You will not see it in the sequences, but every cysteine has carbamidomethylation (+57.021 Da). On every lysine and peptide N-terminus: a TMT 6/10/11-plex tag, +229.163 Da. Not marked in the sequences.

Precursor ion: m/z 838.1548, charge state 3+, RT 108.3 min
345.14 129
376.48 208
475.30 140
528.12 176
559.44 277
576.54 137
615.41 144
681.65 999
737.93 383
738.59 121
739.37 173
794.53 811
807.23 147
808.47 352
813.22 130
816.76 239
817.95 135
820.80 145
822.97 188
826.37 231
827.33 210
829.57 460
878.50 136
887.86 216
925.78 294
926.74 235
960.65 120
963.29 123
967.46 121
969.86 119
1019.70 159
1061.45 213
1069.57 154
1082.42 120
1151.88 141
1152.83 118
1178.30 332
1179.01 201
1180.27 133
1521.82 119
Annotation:
376.48 y1 +K
475.30 y2 +V
576.54 y3 +T
739.37 y4 +Y
826.37 y5 +S
925.78 y6 +V
1151.88 y8 +LI
681.65 b8^2
737.93 b9^2 +L
794.53 b10^2 +I
887.86 b12^2 +VS
1019.70 b14^2 +YT
1069.57 b15^2 +V
559.44 b6^2 or y3-17
1152.83 y8+i
Best hit: TISNKDQ(deam)DLIVSYTVK (leaning, 65%); TISN(deam)KDQDLIVSYTVK (doubtful, 25%)
Protein match: Calnexin 1 (PAPYR_8154, A0ABQ8UFE8); Location: 122-137; Measured neutral mass: 2511.443 Da

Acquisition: Derived from Paratrimastix pyriformis. For digestion, trypsin was used. Recorded with CID fragmentation (instrument: Orbitrap Fusion). MS2 resolution: low (0.5 m/z tolerance).